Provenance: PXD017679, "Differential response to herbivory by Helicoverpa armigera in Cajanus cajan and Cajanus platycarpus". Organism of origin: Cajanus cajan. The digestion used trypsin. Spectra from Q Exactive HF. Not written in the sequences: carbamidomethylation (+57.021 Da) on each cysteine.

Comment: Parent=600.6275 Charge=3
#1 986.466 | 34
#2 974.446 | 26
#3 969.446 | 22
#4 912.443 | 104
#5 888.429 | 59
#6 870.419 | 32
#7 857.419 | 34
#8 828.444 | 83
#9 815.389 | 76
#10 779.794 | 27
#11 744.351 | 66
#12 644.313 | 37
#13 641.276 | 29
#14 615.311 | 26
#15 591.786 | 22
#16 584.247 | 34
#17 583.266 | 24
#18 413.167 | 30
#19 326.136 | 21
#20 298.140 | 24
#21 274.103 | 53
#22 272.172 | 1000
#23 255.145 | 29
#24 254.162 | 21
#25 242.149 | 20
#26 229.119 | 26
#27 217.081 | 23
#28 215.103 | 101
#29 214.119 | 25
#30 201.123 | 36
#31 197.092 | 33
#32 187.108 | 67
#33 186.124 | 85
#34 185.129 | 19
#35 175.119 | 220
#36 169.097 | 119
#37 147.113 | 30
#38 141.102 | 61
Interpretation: VDVSKEETPAEDLDPR (90%)
Modifications: none; Formula: C75H122N20O31; Precursor error: +1.2 ppm; Cleavages seen: 7 of 15; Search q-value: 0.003; Source protein: Rubredoxin (KK1_011104, A0A151TXQ3); Position in protein: 46-61; Species: Cajanus cajan; Peptide ends: one end was not made by the enzyme
Peak labels: y1 +R (175.119), y2 +P (272.172), y5 +DLD (615.311), y6 +E (744.351), y7 +A (815.389), y8 +P (912.443), b2 +VD (215.103), b8 (888.429), y2-H2O (254.162), y2-NH3 (255.145), b2-H2O (197.092), b8-H2O (870.419), a2 (187.108), PA-CO internal (141.102), PA internal (169.097), DL-CO internal (201.123), DL internal (229.119), PAE internal (298.140), PAED internal (413.167), PAEDLD internal (641.276)